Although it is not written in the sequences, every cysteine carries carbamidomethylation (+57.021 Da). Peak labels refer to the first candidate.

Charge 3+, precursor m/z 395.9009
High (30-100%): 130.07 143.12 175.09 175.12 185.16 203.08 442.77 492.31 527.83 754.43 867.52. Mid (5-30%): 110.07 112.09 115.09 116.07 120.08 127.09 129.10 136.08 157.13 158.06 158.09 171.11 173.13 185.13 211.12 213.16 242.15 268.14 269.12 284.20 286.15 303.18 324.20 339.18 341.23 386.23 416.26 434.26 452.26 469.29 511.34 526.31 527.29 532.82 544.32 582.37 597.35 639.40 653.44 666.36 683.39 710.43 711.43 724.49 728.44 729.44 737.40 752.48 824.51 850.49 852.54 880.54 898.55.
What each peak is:
| m/z | ion |
|---|---|
| 175.12 | y1 |
| 303.18 | y2 |
| 416.26 | y3 |
| 544.32 | y4 |
| 386.23 | y6++ |
| 442.77 | y7++ |
| 492.31 | y8++ |
| 527.83 | y9++ |
| 203.08 | b2 |
| 158.09 | y1-NH3 |
| 286.15 | y2-NH3 |
| 526.31 | y4-H2O |
| 527.29 | y4-NH3 |
| 683.39 | y5-NH3 |
| 754.43 | y6-NH3 |
| 867.52 | y7-NH3 |
| 434.26 | y7-NH3++ |
| 175.09 | a2 |
| 143.12 | int(AV-CO) |
| 157.13 | int(LA-CO) |
| 171.11 | int(AV) |
| 185.13 | int(LA) |
| 185.16 | int(VL-CO) |
| 213.16 | int(VL) |
| 242.15 | int(QL) |
| 284.20 | int(AVL) |
| 341.23 | int(LAR) |
| 469.29 | int(LARQ) |
| 112.09 | R-NH3 immonium |
Candidates:
- MAVLARQLQR - almost certain
Modifications: none
Formula: C50H92N18O13S
Error: -0.3 ppm
Explained intensity: 72%
Cleavages seen: 8 of 9
Order taken from the database: A5-R6

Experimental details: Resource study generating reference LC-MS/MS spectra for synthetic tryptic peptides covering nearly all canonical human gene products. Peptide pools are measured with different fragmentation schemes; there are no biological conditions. Sample conditions: run type: standard. Note that fragmentation was by HCD. The peptides are synthetic standards.